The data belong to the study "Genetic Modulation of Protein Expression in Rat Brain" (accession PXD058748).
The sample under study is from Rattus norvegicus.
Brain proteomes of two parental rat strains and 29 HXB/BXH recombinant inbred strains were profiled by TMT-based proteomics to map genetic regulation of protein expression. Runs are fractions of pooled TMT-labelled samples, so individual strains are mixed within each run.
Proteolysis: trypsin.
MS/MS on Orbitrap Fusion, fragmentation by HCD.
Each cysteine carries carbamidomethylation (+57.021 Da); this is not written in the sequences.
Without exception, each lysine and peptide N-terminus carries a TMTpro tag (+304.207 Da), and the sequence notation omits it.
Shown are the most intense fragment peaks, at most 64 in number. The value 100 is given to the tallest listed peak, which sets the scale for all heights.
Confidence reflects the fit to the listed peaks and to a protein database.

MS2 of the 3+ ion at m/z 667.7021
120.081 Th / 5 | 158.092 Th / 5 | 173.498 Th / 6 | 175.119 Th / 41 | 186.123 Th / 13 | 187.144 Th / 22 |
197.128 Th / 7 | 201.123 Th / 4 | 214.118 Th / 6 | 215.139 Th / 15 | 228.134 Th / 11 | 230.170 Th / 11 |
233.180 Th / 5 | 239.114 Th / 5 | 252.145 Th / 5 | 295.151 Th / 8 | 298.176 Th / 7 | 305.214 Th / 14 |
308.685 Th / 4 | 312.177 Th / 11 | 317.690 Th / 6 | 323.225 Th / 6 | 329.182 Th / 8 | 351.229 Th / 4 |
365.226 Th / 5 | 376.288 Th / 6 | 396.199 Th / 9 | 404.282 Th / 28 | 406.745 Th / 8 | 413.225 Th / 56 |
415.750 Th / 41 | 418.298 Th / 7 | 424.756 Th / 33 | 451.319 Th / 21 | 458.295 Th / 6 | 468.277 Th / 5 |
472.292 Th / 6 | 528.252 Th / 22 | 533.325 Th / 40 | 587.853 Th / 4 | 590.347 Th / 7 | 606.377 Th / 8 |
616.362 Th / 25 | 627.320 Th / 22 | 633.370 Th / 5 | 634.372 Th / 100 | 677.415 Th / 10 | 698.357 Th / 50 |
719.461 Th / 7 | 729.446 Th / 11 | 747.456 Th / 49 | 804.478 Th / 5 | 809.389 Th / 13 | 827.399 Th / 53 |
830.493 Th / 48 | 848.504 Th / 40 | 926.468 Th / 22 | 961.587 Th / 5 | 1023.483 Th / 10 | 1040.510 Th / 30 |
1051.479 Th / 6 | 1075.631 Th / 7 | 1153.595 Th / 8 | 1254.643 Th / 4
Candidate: VETITLNVEAVDTHR
Est. probability: 0.99
Also possible: none found
Modified residues: only the fixed ones
Formula: C80[13C]7H146N22[15N]2O29
Share of listed intensity explained: 78%
Bonds covered: 14 of 14
Source protein: 6-phosphofructo-2-kinase/fructose-2,6-bisphosphatase 2 (Pfkfb2, Q9JJH5)
Position in protein: 435-449
Protein's organism: Rattus norvegicus
Neutral mass: 2000.084 Da
Order not shown by the fragments: none
Assigned peaks: y1+ 175.12; y2+ 312.18; y3+ 413.23; y4+ 528.25; y5+ 627.32; y6+ 698.36; y7+ 827.40; y8+ 926.47; y9+ 1040.51; y10+ 1153.60; y11+ 1254.64; b1+ 404.28; b2+ 533.33; b3+ 634.37; b4+ 747.46; b5+ 848.50; b6+ 961.59; b7+ 1075.63; y1-NH3+ 158.09; y2-NH3+ 295.15; y3-NH3+ 396.20; y7-H2O+ 809.39; y9-NH3+ 1023.48; b3-H2O+ 616.36; b4-H2O+ 729.45; b5-H2O+ 830.49; a1+ 376.29; a3+ 606.38; a4+ 719.46; internal NV-CO 186.12; internal TI-CO 187.14; internal TI-H2O 197.13; internal NV 214.12; internal TI 215.14; internal LN 228.13; internal TH 239.11; internal TLN 329.18; cleaved tag 305.21